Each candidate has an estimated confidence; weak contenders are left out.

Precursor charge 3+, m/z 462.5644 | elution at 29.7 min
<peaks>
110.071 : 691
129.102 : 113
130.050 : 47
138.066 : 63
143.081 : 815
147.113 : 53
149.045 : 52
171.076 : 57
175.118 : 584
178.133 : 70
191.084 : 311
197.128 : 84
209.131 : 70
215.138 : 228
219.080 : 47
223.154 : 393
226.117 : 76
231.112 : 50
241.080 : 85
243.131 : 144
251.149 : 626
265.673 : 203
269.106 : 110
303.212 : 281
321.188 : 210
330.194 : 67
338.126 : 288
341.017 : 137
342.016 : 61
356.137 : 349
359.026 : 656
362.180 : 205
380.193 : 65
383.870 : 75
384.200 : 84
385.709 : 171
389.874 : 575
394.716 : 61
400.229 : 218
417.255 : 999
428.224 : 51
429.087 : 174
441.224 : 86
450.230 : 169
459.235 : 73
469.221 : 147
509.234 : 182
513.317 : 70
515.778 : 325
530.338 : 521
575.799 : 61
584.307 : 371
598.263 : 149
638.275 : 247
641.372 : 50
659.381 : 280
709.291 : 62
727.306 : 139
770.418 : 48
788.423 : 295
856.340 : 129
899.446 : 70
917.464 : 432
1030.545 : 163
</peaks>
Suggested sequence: SMHLEEEINKR
Match confidence: very high
Calculated mass: 1384.6769 Da | Precursor mass error: -4.0 ppm | Explained intensity: 78% | Cleavages seen: 9 of 10 | Source protein: Peptide chain release factor 1-like, mitochondrial (MTRF1L, Q9UGC7) | Location: 297-307 | Order taken from the database: S1-M2
Interpreted peaks: 417.255 is y3, 110.071 is Imm-H, 251.149 is internal HL, 175.118 is y1, 389.874 is y9³⁺, 530.338 is y4, 917.464 is y7, 223.154 is internal HL-CO, 584.307 is y9²⁺, 356.137 is b3, 515.778 is y8²⁺, 191.084 is a2, 788.423 is y6, 338.126 is b3-H2O, 303.212 is y2, 659.381 is y5, 215.138 is internal LE-CO, 400.229 is y3-NH3, 321.188 is y5-H2O²⁺, 362.180 is internal HLE-H2O, 265.673 is y4²⁺, 509.234 is internal HLEE, 385.709 is y6-H2O²⁺, 450.230 is y7-H2O²⁺, 1030.545 is y8, 598.263 is b5, 469.221 is b4, 243.131 is internal LE, 727.306 is b6, 856.340 is b7, 269.106 is internal MH, 441.224 is a4, 459.235 is y7²⁺, 513.317 is y4-NH3, 209.131 is y3²⁺, 899.446 is y7-H2O, 330.194 is y5²⁺, 380.193 is internal HLE, 709.291 is b6-H2O, 394.716 is y6²⁺, 575.799 is y9-NH3²⁺, 641.372 is y5-H2O, 770.418 is y6-H2O, 219.080 is b2

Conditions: The sample analysed here came from Homo sapiens. Acquired with HCD fragmentation.